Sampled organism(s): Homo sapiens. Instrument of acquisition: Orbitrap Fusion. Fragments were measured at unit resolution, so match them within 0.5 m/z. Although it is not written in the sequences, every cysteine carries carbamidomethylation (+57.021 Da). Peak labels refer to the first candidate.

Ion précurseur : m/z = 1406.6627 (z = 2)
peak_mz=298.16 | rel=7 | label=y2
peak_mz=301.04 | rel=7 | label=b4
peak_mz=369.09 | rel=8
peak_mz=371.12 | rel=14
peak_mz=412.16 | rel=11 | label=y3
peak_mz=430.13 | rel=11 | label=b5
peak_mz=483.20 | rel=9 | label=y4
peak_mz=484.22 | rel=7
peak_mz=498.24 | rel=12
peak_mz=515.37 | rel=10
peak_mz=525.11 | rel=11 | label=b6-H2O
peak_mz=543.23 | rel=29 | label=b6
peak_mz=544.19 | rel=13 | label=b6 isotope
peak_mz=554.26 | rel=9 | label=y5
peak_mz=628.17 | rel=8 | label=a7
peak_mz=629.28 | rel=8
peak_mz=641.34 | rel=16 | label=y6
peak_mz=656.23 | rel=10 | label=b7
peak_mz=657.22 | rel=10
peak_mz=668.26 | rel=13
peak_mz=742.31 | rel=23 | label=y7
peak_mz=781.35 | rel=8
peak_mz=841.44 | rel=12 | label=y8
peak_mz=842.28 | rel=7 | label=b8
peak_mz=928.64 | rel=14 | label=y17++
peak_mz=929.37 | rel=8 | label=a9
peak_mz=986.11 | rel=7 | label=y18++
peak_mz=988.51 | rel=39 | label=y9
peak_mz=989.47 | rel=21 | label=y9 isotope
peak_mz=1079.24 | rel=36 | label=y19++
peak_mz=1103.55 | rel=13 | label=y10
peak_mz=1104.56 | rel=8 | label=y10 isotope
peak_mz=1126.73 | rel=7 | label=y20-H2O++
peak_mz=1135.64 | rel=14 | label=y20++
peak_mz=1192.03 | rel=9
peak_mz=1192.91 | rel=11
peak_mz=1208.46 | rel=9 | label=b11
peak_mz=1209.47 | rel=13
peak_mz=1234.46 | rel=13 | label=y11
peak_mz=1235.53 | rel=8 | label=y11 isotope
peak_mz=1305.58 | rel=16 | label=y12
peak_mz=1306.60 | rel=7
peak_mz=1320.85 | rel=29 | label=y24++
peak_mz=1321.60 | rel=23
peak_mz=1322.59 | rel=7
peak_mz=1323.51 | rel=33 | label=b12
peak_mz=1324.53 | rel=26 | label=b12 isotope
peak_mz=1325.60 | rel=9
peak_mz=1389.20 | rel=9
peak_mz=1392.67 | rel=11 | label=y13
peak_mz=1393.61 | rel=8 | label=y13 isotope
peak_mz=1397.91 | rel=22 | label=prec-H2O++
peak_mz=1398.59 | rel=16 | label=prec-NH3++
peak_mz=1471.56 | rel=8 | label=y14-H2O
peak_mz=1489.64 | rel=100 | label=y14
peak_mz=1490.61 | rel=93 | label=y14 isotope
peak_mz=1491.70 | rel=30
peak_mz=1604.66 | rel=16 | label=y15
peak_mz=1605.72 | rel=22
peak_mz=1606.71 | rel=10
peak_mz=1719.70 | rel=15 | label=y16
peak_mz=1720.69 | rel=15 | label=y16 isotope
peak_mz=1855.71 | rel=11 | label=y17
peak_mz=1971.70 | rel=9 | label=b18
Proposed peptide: GDGAELIWDK[Label:13C(6)15N(2)]DDPSAMDFVTSAANLR[Label:13C(6)15N(4)] (99%)
Modifications: a heavy SILAC label on K10 and a heavy SILAC label on R26
Elemental formula: C108[13C]12H184N26[15N]6O43S
Calculated mass: 2811.3140 Da
Taxon: Homo sapiens
Precursor neutral mass: 2811.311 Da
Stretches of unproven order: G1-D2, G3-A4, L25-R26